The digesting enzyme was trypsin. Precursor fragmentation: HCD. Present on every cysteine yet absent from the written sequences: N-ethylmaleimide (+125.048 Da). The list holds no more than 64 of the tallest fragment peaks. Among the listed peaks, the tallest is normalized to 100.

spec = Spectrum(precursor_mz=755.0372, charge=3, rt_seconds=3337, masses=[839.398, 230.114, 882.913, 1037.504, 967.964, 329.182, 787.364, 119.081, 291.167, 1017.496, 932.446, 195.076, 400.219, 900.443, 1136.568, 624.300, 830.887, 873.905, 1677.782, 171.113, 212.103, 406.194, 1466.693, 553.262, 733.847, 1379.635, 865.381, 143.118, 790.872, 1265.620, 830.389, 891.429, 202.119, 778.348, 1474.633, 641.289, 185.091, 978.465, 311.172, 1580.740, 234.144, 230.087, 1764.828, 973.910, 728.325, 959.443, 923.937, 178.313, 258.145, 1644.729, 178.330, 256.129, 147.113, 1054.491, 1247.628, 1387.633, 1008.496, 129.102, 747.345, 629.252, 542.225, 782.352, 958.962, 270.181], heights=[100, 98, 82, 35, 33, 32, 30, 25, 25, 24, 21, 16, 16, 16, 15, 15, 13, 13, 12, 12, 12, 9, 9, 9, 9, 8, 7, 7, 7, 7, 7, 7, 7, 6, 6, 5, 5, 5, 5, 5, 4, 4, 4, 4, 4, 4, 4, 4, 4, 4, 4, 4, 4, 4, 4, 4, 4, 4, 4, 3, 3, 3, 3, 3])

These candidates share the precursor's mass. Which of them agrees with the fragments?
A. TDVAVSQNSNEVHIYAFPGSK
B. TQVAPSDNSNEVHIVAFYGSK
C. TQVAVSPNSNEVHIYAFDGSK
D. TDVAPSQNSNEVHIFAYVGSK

Candidate C.

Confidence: near certain
Peak annotations: y15(2+) 839.398 | b2 230.114 | y16(2+) 882.913 | y9 1037.504 | y18(2+) 967.964 | b3 329.182 | y7 787.364 | y3 291.167 | y19(2+) 1017.496 | y17(2+) 932.446 | b4 400.219 | y8 900.443 | y10 1136.568 | y6 624.300 | y15-NH3(2+) 830.887 | y16-H2O(2+) 873.905 | y15 1677.782 | VA internal 171.113 | b2-H2O 212.103 | y4 406.194 | y13 1466.693 | y5 553.262 | y13(2+) 733.847 | VA-CO internal 143.118 | y14(2+) 790.872 | y11 1265.620 | y15-H2O(2+) 830.389 | a2 202.119 | PNSNEV internal 641.289 | SP internal 185.091 | b18-NH3(2+) 978.465 | b3-H2O 311.172 | y14 1580.740 | y2 234.144 | y16 1764.828 | y18-NH3(2+) 959.443 | y17-NH3(2+) 923.937 | AVS internal 258.145 | y1 147.113 | y19-H2O(2+) 1008.496 | y1-H2O 129.102 | PNSNE internal 542.225 | y14-NH3(2+) 782.352 | y18-H2O(2+) 958.962 | VAV internal 270.181